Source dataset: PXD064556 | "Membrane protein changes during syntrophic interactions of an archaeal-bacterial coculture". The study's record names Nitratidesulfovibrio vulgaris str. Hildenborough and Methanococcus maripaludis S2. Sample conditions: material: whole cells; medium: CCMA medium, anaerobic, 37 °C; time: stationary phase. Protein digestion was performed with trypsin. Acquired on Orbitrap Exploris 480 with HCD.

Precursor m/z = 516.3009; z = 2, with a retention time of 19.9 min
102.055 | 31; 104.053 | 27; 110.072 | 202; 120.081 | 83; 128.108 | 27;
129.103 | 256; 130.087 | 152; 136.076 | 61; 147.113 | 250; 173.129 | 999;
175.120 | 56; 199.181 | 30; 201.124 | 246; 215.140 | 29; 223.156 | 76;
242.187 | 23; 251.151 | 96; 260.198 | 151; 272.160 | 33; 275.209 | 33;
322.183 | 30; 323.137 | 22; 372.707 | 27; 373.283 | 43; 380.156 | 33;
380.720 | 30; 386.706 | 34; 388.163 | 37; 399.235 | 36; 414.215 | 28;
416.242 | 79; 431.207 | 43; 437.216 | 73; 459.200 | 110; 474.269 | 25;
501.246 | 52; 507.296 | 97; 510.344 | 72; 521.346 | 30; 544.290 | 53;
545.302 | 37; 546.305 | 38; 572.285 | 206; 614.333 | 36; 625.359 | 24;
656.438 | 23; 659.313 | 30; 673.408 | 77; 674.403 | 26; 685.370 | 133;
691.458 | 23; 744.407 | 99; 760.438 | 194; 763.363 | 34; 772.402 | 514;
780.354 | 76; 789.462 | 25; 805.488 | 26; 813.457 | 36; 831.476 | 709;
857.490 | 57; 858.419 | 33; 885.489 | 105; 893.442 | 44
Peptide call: LERFPEIK (99%)
Modified residues: none | Mass error: +5.9 ppm | Bond coverage: 6 of 7 | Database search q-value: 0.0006 | Protein match: Tungsten formylmethanofuran dehydrogenase family protein/molybdopterin binding protein (DVU_0175, Q72FN8) | Position in protein: 103-110
Fragment matches: y1 at 147.113, y2 at 260.198, y6 at 789.462, b3 at 399.235, b4 at 546.305, b5 2+ at 322.183, b6 at 772.402, b6 2+ at 386.706, b7 at 885.489, y1-H2O at 129.103, y1-NH3 at 130.087, y2-H2O at 242.187, a2 at 215.140, a6 at 744.407, a7 at 857.490, prec-H2O 2+ at 507.296, imm E at 102.055, imm F at 120.081